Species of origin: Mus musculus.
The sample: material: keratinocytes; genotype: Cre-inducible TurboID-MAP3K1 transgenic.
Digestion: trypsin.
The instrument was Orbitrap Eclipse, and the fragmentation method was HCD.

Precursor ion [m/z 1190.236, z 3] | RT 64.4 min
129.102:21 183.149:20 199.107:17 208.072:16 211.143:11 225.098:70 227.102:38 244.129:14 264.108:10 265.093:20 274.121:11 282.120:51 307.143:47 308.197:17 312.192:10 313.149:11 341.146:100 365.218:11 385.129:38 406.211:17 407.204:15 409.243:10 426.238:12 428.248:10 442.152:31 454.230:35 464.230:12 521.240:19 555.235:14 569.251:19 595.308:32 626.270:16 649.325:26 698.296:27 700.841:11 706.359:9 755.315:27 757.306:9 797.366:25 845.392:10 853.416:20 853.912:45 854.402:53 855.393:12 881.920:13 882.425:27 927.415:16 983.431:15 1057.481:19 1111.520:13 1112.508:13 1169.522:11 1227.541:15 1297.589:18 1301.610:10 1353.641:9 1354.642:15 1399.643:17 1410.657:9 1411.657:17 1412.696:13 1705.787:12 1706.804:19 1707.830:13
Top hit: SH(+57.02)C(+57.02)IAEVEKDAIPENLPPLTADFAEDKDVC(+57.02)K [30%]
Measured neutral mass: 3567.686 Da
Interpreted peaks: 307.143 (y2), 406.211 (y3), 521.240 (y4), 649.325 (y5), 1705.787 (y15), 853.416 (y15^2), 282.120 (b2), 442.152 (b3), 555.235 (b4), 626.270 (b5), 755.315 (b6), 983.431 (b8), 1111.520 (b9), 1297.589 (b11), 1410.657 (b12), 129.102 (y1-H2O), 264.108 (b2-H2O), 308.197 (int. LPP), 312.192 (int. PLT), 341.146 (int. PEN), 409.243 (int. PPLT), 428.248 (int. KDAI), 454.230 (int. IPEN), 595.308 (int. PPLTAD), 1706.804 (y15 M+1)